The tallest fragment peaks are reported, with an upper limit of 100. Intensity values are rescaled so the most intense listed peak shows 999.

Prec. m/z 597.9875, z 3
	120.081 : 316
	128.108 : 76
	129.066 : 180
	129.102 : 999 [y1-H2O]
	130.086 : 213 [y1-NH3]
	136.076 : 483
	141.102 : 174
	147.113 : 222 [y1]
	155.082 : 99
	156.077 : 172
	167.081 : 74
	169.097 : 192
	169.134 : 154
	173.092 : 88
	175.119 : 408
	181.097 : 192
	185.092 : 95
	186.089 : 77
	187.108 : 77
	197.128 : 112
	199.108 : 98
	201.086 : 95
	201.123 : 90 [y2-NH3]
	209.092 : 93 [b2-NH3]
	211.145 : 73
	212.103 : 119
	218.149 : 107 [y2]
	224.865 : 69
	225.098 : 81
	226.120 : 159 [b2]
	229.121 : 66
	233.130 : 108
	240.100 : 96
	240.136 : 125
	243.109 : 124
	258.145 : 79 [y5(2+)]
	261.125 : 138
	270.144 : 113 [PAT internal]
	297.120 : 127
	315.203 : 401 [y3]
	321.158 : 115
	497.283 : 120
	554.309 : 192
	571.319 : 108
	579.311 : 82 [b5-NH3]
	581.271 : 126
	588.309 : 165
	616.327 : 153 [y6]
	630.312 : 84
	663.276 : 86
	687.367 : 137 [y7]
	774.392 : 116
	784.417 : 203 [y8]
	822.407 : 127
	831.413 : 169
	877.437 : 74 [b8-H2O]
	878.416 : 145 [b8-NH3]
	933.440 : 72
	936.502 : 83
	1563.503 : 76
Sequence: QPLKEPSDIPATAEPAK (confidence 50%) or QPLKEPSDLPATAEPAK (confidence 50%)
These differ only by I and L, which have the same mass.
Observed mass: 1790.941 Da

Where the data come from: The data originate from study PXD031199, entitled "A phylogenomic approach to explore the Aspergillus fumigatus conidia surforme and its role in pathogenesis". Recorded for this sample: material: conidial surface peptides (trypsin shaving); medium: potato dextrose agar. Proteolysis was carried out with trypsin. MS/MS acquired on Q Exactive HF.